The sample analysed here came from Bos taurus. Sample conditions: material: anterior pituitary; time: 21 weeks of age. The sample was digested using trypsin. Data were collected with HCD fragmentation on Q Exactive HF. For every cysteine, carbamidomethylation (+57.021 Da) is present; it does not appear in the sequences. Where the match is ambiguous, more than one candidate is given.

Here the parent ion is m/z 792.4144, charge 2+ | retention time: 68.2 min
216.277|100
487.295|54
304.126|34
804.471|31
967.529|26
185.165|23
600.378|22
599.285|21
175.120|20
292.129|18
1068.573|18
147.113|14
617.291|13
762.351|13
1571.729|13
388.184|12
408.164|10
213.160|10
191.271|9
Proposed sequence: (-17.03)-QIYQTYGFLPSRK
Match confidence: 0.99
Mods: cyclisation to pyroglutamate on the N-terminus | Calculated mass: 1582.8144 Da | Mass error: -0.1 ppm | Explained intensity: 52% | Cleavages seen: 7 of 12 | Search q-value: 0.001 | Neutral mass: 1582.814 Da | Order taken from the database: Q1-Y3, G7-F8, P10-R12
Peak labels: y1 147.113; internal YQ 292.129; b3 388.184; y4 487.295; b5-H2O 599.285; y5 600.378; b5 617.291; b6-H2O 762.351; y7 804.471; y8 967.529; y9 1068.573